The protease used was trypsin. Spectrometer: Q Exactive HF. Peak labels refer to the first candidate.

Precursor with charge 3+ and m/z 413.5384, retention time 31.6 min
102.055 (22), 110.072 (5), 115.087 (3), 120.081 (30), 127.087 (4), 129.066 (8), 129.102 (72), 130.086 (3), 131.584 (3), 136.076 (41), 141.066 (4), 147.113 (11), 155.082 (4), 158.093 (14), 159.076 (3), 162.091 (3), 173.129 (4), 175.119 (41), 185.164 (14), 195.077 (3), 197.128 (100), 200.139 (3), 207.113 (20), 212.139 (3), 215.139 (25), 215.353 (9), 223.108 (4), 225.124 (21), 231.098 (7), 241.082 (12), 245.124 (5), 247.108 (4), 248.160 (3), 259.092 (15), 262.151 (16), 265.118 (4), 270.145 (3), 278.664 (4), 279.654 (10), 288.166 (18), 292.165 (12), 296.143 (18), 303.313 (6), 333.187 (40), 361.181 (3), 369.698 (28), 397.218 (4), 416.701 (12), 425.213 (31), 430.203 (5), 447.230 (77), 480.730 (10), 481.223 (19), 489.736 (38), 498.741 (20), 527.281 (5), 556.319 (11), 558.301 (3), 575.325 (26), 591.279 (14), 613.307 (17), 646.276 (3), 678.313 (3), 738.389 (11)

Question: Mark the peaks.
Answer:
y1 +R	175.119
y2 +S	262.151
y3 +A	333.187
y4 +N	447.230
y5 +K	575.325
y5²⁺	288.166
y6 +Y	738.389
y6²⁺	369.698
y8²⁺ +EE	498.741
y1-NH3	158.093
y2-NH3	245.124
y4-NH3	430.203
y5-NH3	558.301
y5-NH3²⁺	279.654
y6-NH3²⁺	361.181
y7-H2O²⁺	425.213
y8-H2O²⁺	489.736
b2-H2O	225.124
b5-H2O	646.276
a1	102.055
a2	215.139
internal AS-H2O	141.066
internal AS	159.076
internal EE-CO	231.098
internal EE-H2O	241.082
internal EE	259.092
internal YK	292.165
immonium Y	136.076

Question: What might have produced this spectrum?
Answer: ELEEYKNASR (confidence 99%)